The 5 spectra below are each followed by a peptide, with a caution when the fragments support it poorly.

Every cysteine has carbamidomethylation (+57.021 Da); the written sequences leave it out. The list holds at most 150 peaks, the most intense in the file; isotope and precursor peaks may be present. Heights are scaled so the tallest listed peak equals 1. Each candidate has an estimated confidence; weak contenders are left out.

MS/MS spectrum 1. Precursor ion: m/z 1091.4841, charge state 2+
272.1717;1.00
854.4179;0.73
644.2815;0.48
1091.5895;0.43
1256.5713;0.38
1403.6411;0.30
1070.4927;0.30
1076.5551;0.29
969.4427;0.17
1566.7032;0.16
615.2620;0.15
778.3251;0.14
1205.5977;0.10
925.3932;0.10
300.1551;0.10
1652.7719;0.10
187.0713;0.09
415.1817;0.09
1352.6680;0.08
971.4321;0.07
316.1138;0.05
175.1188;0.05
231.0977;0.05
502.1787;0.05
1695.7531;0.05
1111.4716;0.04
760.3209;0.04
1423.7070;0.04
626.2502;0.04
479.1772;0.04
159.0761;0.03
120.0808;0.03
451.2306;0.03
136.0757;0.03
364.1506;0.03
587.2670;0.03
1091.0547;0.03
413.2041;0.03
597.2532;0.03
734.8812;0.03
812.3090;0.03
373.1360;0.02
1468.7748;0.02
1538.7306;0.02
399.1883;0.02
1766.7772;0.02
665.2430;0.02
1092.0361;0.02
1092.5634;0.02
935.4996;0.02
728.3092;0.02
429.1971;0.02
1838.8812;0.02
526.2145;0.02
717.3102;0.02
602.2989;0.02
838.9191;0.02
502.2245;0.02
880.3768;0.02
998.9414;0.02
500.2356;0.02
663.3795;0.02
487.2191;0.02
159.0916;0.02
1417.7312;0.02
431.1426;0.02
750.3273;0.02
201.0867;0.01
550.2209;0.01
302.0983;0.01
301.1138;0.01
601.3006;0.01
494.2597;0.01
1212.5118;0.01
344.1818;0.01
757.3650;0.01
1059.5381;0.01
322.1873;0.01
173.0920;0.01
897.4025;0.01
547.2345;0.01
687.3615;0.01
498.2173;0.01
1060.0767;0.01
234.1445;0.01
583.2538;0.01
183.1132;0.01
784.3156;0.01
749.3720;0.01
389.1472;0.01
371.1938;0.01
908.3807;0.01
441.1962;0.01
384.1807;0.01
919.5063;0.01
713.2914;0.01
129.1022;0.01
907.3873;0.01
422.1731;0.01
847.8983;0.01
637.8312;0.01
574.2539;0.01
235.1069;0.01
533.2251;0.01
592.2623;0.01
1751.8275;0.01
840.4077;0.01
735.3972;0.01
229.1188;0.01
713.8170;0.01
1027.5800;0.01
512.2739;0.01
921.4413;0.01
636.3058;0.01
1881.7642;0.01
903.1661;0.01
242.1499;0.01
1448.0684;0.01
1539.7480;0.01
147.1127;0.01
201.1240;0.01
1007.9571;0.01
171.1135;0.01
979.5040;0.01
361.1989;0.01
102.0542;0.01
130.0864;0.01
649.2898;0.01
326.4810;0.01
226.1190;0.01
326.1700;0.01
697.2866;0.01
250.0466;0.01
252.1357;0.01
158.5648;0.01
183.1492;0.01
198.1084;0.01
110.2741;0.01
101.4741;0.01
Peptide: DALDAEYFWTDPLPCDPR picked at isotope +1
How sure: confident, 99%
Other contenders: -
Elemental formula: C98H137N23O32S
Assigned peaks: y1+ at 175.1188, y2+ at 272.1717, y4+ at 547.2345, y5+ at 644.2815, y6+ at 757.3650, y7+ at 854.4179, y8+ at 969.4427, y9+ at 1070.4927, y10+ at 1256.5713, y11+ at 1403.6411, y12+ at 1566.7032, y13+ at 1695.7531, y14+ at 1766.7772, b2+ at 187.0713, b3+ at 300.1551, b4+ at 415.1817, b6+ at 615.2620, b7+ at 778.3251, b8+ at 925.3932, b9+ at 1111.4716, b10+ at 1212.5118, b6-H2O+ at 597.2532, b7-H2O+ at 760.3209, b8-H2O+ at 907.3873, a2+ at 159.0761, a6+ at 587.2670, a7+ at 750.3273, a8+ at 897.4025, internal AE-CO at 173.0920, internal AE at 201.0867, internal LD-CO at 201.1240, internal LD at 229.1188, internal DAE at 316.1138, internal DPL at 326.1700, internal AEY at 364.1506, internal ALDA at 371.1938, internal LDAE at 429.1971, internal DAEY at 479.1772, internal PLPCD at 583.2538, immonium E at 102.0542, immonium F at 120.0808, immonium Y at 136.0757, immonium W at 159.0916

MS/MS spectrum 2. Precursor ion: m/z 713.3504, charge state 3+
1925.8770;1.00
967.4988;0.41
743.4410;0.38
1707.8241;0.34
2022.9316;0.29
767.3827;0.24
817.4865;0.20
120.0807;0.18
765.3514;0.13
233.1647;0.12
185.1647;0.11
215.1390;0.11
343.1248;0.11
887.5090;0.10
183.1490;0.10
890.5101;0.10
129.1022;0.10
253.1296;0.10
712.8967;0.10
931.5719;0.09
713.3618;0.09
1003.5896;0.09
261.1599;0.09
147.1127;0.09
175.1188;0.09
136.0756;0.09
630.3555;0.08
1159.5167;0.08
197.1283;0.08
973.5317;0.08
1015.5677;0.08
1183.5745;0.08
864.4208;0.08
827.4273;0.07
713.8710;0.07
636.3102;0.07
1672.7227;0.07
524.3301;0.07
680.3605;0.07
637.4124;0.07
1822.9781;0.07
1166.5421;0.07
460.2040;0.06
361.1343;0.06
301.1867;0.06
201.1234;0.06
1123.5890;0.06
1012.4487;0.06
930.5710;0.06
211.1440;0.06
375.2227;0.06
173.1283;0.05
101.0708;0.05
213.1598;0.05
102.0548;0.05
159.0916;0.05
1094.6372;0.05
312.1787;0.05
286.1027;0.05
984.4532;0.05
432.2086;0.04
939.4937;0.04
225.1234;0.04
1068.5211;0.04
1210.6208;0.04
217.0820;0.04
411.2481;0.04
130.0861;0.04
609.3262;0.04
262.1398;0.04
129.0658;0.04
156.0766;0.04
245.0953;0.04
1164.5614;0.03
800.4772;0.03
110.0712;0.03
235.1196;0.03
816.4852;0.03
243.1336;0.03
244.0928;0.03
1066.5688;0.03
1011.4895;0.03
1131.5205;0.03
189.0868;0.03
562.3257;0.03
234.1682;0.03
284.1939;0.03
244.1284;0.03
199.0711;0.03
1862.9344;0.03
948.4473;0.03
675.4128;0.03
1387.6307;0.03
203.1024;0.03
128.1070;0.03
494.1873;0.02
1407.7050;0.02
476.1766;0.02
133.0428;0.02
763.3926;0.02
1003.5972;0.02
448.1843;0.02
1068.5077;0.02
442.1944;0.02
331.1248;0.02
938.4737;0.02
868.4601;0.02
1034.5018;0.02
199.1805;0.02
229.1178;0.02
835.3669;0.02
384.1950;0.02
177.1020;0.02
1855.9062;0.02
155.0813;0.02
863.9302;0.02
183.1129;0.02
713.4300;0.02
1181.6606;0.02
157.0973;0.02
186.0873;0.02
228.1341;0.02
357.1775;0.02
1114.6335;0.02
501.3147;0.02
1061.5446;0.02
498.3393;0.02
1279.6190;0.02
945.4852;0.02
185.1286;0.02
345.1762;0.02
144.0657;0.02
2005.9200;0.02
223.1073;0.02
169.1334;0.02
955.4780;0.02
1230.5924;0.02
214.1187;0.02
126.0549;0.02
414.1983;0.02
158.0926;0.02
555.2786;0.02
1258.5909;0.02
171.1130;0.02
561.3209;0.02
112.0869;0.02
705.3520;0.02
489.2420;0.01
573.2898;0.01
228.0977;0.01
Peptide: ISSAM(+15.99)CLDEVQSYILVHR picked at isotope +1
How sure: probable, 90%
Other contenders: -
Elemental formula: C91H149N25O30S2
Assigned peaks: y1+ at 175.1188, y2+ at 312.1787, y3+ at 411.2481, y4+ at 524.3301, y5+ at 637.4124, y6+ at 800.4772, y7+ at 887.5090, y8+ at 1015.5677, y9+ at 1114.6335, b2+ at 201.1234, y1-NH3+ at 158.0926, b2-H2O+ at 183.1129, a2+ at 173.1283, immonium Q at 101.0708, immonium E at 102.0548, immonium H at 110.0712, immonium R-NH3 at 112.0869, immonium C(cam) at 133.0428, immonium Y at 136.0756

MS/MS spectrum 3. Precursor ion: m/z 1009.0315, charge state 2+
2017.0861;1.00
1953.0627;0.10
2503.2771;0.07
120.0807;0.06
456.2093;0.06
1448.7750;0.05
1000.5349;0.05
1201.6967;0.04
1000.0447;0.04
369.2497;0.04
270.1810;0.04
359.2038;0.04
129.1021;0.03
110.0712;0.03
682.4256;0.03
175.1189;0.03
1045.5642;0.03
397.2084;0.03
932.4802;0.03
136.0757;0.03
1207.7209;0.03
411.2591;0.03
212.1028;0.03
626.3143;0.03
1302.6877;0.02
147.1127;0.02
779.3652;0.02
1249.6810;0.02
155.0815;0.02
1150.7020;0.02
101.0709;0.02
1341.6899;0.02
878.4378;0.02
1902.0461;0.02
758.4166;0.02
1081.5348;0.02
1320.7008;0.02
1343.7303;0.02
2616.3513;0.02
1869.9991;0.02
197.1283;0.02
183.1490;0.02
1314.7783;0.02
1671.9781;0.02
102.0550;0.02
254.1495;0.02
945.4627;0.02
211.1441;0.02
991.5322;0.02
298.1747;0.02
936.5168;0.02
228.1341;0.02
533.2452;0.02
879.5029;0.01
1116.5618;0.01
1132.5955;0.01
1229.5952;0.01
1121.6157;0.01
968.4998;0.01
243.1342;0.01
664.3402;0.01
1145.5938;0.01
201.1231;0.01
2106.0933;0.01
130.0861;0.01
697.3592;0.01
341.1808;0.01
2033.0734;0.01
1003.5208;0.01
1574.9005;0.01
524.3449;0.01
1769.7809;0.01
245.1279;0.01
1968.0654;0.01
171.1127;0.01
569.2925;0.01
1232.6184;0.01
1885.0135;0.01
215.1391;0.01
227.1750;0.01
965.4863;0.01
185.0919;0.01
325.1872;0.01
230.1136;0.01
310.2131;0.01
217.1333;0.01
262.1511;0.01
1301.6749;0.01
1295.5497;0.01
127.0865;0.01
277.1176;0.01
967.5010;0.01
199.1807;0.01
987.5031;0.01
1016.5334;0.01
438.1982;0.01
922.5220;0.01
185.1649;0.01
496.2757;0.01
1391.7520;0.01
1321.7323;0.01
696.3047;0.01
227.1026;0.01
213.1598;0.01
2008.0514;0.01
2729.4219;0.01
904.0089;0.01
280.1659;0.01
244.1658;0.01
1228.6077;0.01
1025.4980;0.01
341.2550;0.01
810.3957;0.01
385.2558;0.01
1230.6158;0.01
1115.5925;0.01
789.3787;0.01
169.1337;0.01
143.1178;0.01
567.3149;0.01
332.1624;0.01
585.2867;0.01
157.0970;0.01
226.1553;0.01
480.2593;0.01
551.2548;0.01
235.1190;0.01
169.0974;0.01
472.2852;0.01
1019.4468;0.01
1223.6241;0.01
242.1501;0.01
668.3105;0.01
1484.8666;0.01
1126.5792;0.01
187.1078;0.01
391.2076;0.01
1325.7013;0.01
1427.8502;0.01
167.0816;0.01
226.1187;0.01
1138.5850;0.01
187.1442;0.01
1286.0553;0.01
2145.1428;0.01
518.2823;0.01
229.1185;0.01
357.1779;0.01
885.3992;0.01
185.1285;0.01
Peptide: (+26.02)-AGVSDLGAAQELAQLAVSYK
How sure: likely, 75%
Other contenders: -
Assigned peaks: y1+ at 147.1127, y3+ at 397.2084, y4+ at 496.2757, y5+ at 567.3149, y10+ at 1121.6157, y11+ at 1249.6810, y13+ at 1391.7520, y14+ at 1448.7750, b2+ at 155.0815, b3+ at 254.1495, b4+ at 341.1808, b5+ at 456.2093, b6+ at 569.2925, b7+ at 626.3143, b11+ at 1025.4980, y1-H2O+ at 129.1021, y1-NH3+ at 130.0861, b5-H2O+ at 438.1982, b10-H2O+ at 878.4378, a2+ at 127.0865, a3+ at 226.1553, immonium Q at 101.0709, immonium E at 102.0550, immonium Y at 136.0757

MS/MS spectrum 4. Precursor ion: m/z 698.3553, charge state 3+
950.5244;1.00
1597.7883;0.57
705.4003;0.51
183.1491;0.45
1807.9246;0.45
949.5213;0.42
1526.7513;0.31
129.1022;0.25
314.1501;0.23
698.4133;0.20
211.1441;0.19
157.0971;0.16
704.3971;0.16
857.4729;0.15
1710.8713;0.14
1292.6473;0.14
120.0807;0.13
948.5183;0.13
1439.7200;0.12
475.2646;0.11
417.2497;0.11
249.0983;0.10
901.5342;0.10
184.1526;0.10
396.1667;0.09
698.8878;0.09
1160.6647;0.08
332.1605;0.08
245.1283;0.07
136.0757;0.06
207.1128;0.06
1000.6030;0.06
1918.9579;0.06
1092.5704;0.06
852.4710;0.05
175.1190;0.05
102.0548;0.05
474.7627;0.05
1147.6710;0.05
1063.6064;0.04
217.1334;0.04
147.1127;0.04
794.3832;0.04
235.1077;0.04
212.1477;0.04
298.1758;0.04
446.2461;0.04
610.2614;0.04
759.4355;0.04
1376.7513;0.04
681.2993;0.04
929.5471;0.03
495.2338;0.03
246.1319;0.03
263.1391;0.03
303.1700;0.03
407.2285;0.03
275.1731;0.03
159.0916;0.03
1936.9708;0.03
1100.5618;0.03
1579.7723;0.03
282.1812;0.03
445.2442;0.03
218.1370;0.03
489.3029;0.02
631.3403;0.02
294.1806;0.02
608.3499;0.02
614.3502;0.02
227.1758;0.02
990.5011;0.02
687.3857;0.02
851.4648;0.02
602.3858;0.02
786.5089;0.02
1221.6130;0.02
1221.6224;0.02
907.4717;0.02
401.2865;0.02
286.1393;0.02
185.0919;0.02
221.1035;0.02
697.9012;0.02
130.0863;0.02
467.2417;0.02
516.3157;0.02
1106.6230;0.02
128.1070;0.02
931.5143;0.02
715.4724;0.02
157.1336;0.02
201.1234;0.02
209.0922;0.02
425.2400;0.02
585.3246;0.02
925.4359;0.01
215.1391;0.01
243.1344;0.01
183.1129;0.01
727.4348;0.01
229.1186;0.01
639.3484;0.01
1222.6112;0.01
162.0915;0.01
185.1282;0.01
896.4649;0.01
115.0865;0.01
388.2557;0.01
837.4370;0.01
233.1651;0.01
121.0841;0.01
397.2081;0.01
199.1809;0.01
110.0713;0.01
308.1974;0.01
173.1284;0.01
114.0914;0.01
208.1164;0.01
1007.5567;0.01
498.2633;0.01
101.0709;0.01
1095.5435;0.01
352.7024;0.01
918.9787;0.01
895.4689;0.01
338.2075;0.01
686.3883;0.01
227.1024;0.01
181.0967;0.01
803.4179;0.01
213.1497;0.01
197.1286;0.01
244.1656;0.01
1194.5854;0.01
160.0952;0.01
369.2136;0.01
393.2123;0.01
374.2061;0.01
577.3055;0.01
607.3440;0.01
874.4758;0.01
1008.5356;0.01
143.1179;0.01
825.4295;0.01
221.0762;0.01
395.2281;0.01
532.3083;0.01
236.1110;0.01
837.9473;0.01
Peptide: GVEPIASFAEM(+31.99)GIKDDLLR
How sure: probable, 90%
Other contenders: -
Elemental formula: C91H149N23O31S | Source protein: RNA helicase (LOC107770285, A0A1S3XYU0)
Assigned peaks: y1+ at 175.1190, y3+ at 401.2865, y4+ at 516.3157, y5+ at 631.3403, y6+ at 759.4355, y8+ at 929.5471, y9+ at 1092.5704, y10+ at 1221.6130, y11+ at 1292.6473, y12+ at 1439.7200, y13+ at 1526.7513, y14+ at 1597.7883, y15+ at 1710.8713, y16+ at 1807.9246, y17+ at 1936.9708, b2+ at 157.0971, b3+ at 286.1393, b18+ at 1918.9579, y14-H2O+ at 1579.7723, y16-H2O++ at 895.4689, a2+ at 129.1022, internal PIA at 282.1812, internal PIAS at 369.2136, immonium E at 102.0548, immonium F at 120.0807, immonium F isotope at 121.0841, y10+ isotope at 1222.6112

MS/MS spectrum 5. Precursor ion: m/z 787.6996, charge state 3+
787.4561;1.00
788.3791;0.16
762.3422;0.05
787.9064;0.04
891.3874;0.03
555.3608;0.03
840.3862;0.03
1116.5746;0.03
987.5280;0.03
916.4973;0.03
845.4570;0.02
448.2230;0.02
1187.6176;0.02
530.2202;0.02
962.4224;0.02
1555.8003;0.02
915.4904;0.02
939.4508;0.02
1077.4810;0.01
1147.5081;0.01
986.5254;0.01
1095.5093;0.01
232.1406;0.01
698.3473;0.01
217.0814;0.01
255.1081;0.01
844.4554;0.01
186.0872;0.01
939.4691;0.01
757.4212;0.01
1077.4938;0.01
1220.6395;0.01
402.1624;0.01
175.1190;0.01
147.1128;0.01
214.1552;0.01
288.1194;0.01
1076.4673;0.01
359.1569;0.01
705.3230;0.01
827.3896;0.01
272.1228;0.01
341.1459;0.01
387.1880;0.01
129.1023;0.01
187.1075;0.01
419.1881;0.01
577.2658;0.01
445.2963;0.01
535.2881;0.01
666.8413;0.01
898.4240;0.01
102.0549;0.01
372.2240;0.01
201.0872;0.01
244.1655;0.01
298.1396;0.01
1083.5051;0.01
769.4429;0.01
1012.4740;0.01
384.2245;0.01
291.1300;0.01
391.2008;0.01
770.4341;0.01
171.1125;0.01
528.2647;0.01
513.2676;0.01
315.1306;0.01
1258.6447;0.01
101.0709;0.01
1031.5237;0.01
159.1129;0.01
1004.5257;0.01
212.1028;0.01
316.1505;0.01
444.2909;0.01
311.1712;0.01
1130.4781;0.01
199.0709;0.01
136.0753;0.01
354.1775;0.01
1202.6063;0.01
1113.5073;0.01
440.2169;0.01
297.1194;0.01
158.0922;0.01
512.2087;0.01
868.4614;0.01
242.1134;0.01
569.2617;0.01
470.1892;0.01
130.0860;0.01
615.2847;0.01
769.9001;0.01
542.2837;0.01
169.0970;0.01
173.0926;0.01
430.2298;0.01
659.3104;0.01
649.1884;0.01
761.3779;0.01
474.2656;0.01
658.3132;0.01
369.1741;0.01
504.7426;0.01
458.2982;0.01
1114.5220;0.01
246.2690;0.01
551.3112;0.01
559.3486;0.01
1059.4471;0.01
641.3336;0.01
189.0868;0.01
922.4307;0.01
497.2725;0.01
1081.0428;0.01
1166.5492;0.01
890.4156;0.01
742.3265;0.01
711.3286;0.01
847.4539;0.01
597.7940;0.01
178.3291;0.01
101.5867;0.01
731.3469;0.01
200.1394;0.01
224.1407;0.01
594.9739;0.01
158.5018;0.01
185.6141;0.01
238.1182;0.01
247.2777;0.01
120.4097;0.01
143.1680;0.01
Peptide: SEGQQPNVVSSVANAEGGAEGPM(+15.99)K picked at isotope +2
How sure: probable, 95%
Other contenders: -
Elemental formula: C95H155N29O39S | Source protein: Uncharacterized protein LOC104213337 isoform X1 (LOC104213337, A0A1U7VGZ6)
Assigned peaks: y1+ at 147.1128, y3+ at 391.2008, y4+ at 448.2230, y5+ at 577.2658, y7+ at 705.3230, y8+ at 762.3422, y9+ at 891.3874, y10+ at 962.4224, y11+ at 1076.4673, y12+ at 1147.5081, b2+ at 217.0814, b4+ at 402.1624, b5+ at 530.2202, b8+ at 840.3862, b9+ at 939.4508, b11+ at 1113.5073, y1-H2O+ at 129.1023, y1-NH3+ at 130.0860, y4-CH4SO+ at 384.2245, y5-CH4SO+ at 513.2676, y8-CH4SO+ at 698.3473, y9-CH4SO+ at 827.3896, y10-CH4SO+ at 898.4240, y11-CH4SO+ at 1012.4740, y11-NH3+ at 1059.4471, y12-CH4SO+ at 1083.5051, y12-NH3+ at 1130.4781, b2-H2O+ at 199.0709, b5-H2O+ at 512.2087, b9-NH3+ at 922.4307, b11-H2O+ at 1095.5093, a2+ at 189.0868, internal GGA at 186.0872, internal EGQ-H2O at 297.1194, internal PNV at 311.1712, internal EGQ at 315.1306, internal QQP at 354.1775, internal PNVVS at 497.2725, immonium Q at 101.0709, immonium E at 102.0549

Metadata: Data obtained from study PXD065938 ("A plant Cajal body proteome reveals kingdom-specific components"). In terms of species, the sample is from Nicotiana benthamiana. The proteins underwent trypsin digestion. Peaks come from MaxQuant's processed lists, in which most multiply charged fragments are given as 1+.